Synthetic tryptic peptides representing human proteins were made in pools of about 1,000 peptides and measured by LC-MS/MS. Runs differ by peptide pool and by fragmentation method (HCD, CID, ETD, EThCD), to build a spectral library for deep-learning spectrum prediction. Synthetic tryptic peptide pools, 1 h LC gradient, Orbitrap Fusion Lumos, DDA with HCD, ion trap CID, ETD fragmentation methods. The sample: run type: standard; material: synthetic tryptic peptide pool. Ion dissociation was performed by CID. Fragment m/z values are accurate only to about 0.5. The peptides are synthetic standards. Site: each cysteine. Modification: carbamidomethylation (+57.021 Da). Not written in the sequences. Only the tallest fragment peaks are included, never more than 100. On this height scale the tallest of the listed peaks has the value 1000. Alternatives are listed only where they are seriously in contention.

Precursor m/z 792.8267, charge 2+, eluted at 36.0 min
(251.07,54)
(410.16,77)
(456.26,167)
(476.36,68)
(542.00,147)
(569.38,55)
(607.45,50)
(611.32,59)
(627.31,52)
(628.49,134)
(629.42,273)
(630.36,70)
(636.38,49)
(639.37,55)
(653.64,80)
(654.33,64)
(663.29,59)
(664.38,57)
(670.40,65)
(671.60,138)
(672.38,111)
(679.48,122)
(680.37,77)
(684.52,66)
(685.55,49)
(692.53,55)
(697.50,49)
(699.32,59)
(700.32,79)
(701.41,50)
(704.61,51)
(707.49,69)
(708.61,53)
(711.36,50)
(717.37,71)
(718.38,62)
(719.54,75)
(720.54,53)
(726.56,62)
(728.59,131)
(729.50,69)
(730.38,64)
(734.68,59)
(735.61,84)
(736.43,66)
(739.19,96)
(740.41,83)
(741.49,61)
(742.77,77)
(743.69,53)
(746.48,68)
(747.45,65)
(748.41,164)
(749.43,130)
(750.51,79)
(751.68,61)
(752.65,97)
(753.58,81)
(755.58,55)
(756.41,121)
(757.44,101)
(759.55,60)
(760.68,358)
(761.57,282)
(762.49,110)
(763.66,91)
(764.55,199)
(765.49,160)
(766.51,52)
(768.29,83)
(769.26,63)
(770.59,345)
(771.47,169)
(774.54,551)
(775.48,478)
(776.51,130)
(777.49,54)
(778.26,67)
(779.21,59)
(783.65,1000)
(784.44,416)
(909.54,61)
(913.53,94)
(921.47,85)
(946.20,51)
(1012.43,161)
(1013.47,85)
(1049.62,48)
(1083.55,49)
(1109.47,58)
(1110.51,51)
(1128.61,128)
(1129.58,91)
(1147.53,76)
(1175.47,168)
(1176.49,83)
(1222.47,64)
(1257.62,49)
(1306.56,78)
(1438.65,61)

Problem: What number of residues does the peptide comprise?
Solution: A total of 12 residues.

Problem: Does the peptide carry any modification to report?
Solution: No, there is none to report.

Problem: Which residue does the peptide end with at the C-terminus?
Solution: That is lysine (K).

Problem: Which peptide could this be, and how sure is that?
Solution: DYMYDEEYLESK
Confidence: 99%

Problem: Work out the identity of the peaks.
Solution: y4 476.36; y5 639.37; y6 768.29; y8 1012.43; y9 1175.47; y10 1306.56; y11++ 735.61; b3 410.16; b7 946.20; b8 1109.47; b9 1222.47; b11 1438.65; a2 251.07; precursor-H2O++ 783.65; y8 isotope 1013.47; b8 isotope 1110.51; y9 isotope 1176.49

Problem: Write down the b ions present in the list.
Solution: b3, b7, b8, b9 and b11.